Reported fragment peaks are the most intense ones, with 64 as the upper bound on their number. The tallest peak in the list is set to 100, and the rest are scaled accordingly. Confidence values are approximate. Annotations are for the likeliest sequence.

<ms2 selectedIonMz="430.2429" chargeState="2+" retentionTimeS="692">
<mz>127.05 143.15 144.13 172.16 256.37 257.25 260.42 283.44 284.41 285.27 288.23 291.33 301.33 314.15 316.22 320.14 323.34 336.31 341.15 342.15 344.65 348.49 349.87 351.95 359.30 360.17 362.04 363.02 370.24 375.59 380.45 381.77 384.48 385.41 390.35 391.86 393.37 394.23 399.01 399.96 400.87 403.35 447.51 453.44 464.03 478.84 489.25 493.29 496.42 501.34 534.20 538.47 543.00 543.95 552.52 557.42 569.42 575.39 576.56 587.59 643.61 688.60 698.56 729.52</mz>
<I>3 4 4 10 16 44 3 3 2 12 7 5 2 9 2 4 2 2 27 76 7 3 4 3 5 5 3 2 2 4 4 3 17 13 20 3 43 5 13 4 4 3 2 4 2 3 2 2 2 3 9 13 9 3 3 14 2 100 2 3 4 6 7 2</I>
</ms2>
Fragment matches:
  291.33 y3 +GSK
  390.35 y4 +V
  575.39 y6 +GK
  688.60 y7 +L
  172.16 b1 +[+57.0215]-N
  285.27 b2 +L
  342.15 b3 +G
  569.42 b5 +KV
  557.42 y6-H2O
  144.13 a1
  257.25 a2
  314.15 a3
  576.56 y6 isotope
Peptide: [+57.0215]-NLGKVGSK
Conf.: 90%
Molecular formula: C36H66N12O12 | Theoretical neutral mass: 858.4923 Da | Protein: Albumin (ALB, P02768) | Position in protein: 453-460 | Species: Homo sapiens | Observed mass: 858.471 Da

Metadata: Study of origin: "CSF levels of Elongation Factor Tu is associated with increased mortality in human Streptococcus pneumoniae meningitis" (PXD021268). Source organism: Homo sapiens. Sample details: material: cerebrospinal fluid; clinical group: pneumococcal meningitis; time: hospital admission, before antibiotics. Enzyme: trypsin. Instrument: LTQ Orbitrap, CID. Low-resolution MS/MS; allow 0.5 m/z on fragment masses.